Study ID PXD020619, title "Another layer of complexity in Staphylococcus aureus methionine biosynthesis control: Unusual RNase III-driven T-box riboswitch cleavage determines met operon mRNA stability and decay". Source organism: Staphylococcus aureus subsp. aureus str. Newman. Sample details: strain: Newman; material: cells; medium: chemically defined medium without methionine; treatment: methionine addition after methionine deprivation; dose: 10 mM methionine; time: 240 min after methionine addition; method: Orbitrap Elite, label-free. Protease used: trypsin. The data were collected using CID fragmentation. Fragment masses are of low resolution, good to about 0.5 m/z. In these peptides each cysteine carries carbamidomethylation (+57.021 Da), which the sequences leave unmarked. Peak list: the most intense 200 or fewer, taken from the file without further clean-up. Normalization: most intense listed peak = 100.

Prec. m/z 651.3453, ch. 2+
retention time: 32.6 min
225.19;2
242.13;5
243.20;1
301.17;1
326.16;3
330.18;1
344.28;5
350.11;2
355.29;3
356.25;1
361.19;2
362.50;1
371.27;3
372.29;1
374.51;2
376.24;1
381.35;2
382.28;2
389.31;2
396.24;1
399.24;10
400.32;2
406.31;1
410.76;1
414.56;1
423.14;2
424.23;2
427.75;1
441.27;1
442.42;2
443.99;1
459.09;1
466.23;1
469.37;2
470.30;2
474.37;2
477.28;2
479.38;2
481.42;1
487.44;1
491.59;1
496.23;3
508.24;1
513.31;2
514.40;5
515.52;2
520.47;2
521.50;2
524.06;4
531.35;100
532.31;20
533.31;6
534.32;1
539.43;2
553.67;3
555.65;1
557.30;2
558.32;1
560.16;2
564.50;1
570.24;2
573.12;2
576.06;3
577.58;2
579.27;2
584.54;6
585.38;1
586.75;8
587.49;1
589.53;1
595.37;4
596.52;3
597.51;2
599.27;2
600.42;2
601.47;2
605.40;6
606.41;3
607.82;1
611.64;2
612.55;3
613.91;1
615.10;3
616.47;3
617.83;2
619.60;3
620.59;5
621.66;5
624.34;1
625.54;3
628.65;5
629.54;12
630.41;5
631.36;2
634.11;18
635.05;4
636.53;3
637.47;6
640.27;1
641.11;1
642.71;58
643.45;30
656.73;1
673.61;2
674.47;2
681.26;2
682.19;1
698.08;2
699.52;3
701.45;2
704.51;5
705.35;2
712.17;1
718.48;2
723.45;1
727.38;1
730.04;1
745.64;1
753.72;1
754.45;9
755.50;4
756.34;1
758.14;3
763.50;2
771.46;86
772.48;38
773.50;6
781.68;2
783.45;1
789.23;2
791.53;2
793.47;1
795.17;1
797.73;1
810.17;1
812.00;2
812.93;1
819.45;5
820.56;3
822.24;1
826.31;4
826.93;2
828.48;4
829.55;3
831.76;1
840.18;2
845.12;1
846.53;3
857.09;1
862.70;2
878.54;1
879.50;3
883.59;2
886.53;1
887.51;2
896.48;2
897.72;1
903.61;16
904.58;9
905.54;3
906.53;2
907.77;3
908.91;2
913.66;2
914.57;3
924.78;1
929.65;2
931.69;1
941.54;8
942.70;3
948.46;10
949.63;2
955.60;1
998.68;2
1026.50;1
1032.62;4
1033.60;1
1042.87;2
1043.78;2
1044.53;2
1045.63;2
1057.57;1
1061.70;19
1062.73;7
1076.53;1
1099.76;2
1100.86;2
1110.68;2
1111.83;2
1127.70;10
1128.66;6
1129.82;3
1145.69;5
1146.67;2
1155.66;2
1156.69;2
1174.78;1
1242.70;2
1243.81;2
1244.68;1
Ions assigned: 371.27 -> a3; 399.24 -> b3; 400.32 -> b3 isotope; 531.35 -> y5; 532.31 -> y5 isotope; 539.43 -> b5-H2O; 557.30 -> b5; 642.71 -> precursor-H2O++; 754.45 -> b7-NH3; 755.50 -> b7-NH3 isotope; 771.46 -> b7; 772.48 -> b7 isotope; 846.53 -> y8; 903.61 -> y9; 904.58 -> y9 isotope; 941.54 -> b9; 942.70 -> b9 isotope; 998.68 -> b10; 1032.62 -> y10; 1033.60 -> y10 isotope; 1110.68 -> b11-NH3; 1111.83 -> b11-NH3 isotope; 1127.70 -> b11; 1145.69 -> y11; 1146.67 -> y11 isotope
Suggested sequence: RIEGTVN(+0.98)GIGER - near certain
Formula: C53H92N18O20 | Monoisotopic mass: 1300.6735 Da | Mass error: +1.9 ppm | Cleavages seen: 9 of 11 | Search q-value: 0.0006 | From protein: 2-isopropylmalate synthase (leuA, A6QIQ3) | Location: 224-235 | Species: Staphylococcus aureus | Neutral mass: 1300.676 Da | Residues whose order the peaks leave open: V6-N7, G8-I9